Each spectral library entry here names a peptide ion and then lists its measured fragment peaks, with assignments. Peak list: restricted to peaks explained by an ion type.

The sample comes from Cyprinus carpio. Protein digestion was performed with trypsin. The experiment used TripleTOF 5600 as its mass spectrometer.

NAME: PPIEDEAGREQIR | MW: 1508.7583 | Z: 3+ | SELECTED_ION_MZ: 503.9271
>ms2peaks
415.2410	14 y7++
471.5792	17 y12+++
479.7620	21 y8++
545.3082	10 y4+
552.2672	11 b5+
601.7990	21 y10++
658.3402	14 y11++
698.3572	14 y12-NH3++
706.8641	100 y12++
812.4352	7 y7-NH3+
1185.5565	10 y10-NH3+
1298.6477	7 y11-NH3+
END
Match probability: 99%

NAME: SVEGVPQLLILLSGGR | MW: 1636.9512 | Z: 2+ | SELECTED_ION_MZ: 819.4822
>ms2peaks
159.1125	7 a2+
169.0946	2 b2-H2O+
286.1427	6 internal-VEG
339.2021	4 internal-PQL
355.1678	6 b4-H2O+
373.1749	10 b4+
376.1977	4 y4+
452.2897	7 internal-PQLL
454.2274	7 b5-H2O+
583.8683	7 y11++
602.3654	6 y6+
715.4418	7 y7+
810.4478	2 b8+
828.5248	2 y8+
941.6287	8 y9+
1069.6696	4 y10+
1149.7030	6 b11+
1166.7295	100 y11+
1265.7783	2 y12+
1322.8070	6 y13+
END
Match probability: 99%

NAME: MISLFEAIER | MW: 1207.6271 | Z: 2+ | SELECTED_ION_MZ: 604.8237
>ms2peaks
217.1369	11 a2+
245.1325	22 b2+
304.1644	14 y2+
488.2872	11 y4+
764.3951	35 y6+
877.4689	8 y7+
964.5076	100 y8+
END
Match probability: 98%

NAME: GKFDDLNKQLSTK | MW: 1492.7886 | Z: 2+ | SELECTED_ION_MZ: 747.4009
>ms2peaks
147.1112	18 y1+
169.0949	18 b2-NH3+
186.1235	45 b2+
248.1574	18 y2+
378.1283	36 internal-FDD
448.2729	35 y4+
704.4205	45 y6+
738.4047	35 p-H2O++
738.8936	19 p-NH3++
818.4824	35 y7+
918.4683	45 b8+
931.5623	26 y8+
1046.5682	44 y9+
1141.5900	18 b10-H2O+
1161.6205	100 y10+
1308.6667	44 y11+
END
Match probability: 99%